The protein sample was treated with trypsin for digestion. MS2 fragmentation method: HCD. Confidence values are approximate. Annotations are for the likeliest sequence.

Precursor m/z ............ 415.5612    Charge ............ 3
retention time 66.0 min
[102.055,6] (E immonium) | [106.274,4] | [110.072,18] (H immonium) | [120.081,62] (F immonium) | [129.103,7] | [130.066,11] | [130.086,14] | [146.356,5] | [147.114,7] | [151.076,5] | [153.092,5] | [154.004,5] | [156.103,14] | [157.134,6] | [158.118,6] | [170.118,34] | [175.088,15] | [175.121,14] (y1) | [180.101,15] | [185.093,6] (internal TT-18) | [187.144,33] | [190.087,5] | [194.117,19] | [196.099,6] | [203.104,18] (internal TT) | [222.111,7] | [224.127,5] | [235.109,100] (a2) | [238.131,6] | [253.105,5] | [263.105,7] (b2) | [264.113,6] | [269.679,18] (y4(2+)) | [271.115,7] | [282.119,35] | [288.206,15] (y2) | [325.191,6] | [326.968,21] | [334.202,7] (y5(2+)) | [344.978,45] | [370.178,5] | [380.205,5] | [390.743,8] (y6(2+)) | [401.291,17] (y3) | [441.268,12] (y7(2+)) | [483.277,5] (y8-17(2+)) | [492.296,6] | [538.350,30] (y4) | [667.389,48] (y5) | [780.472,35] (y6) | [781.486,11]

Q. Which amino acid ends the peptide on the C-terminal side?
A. That is arginine (R).

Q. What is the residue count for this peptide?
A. 10 amino acid residues.

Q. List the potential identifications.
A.
1. DFTTIEHLLR, probability 0.99

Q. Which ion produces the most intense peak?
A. The peak at m/z 235.109 comes from a2, that is, the first 2 residues (DF), charge 1+, minus CO.

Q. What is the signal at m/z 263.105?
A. m/z 263.105 is due to b2, that is, the first 2 residues (DF), charge 1+.

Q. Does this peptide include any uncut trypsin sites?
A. No.

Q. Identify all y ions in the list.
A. y1, y2, y3, y4, y5, y6 and y7.